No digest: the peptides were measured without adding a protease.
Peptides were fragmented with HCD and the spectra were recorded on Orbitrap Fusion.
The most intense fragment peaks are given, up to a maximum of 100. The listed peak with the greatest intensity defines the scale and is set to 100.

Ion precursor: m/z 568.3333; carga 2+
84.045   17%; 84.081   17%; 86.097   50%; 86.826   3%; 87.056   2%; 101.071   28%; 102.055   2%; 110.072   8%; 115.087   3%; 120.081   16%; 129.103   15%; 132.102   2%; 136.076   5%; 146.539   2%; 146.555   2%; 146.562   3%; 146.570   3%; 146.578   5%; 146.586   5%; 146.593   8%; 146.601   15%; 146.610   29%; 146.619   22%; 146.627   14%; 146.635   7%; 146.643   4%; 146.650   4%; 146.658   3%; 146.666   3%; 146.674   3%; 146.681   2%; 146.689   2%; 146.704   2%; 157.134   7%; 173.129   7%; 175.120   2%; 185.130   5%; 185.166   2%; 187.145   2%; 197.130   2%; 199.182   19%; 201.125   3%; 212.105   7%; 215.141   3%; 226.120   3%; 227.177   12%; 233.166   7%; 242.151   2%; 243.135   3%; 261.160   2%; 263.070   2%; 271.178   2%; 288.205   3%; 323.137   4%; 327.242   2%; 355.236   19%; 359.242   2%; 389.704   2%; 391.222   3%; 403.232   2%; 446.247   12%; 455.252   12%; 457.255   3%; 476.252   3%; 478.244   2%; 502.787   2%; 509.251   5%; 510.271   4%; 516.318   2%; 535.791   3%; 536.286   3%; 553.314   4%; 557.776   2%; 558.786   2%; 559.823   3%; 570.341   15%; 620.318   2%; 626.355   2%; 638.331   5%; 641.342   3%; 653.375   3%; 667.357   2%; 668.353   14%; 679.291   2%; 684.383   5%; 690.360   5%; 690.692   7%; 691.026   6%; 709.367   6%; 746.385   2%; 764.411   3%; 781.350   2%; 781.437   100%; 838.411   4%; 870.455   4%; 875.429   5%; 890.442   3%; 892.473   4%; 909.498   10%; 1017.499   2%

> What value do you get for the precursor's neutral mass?
Neutral mass: 1134.652 Da; formula: (m/z − 1.00728) × 2.

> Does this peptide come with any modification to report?
No.

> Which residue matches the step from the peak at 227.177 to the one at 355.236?
That is a gap of 128.059, so it matches glutamine (Q) (residue mass 128.059).

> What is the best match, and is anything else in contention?
LLQPNPNARI (99%)

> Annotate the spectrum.
y1 at 132.102, y2 at 288.205, y3 at 359.242, y5 at 570.341, y6 at 684.383, y7 at 781.437, y7++ at 391.222, y8 at 909.498, y8++ at 455.252, b2 at 227.177, b3 at 355.236, b9++ at 502.787, y2-NH3 at 271.178, y5-NH3 at 553.314, y6-NH3 at 667.357, y7-NH3 at 764.411, y8-NH3 at 892.473, a2 at 199.182, a3 at 327.242, prec-NH3++ at 559.823, immonium Q-NH3 at 84.045, immonium L/I at 86.097, immonium N at 87.056, immonium Q at 101.071

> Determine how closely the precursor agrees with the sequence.
From the calculated m/z, 568.3327, an error of +1.0 ppm follows.

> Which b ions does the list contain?
b2, b3 and b9.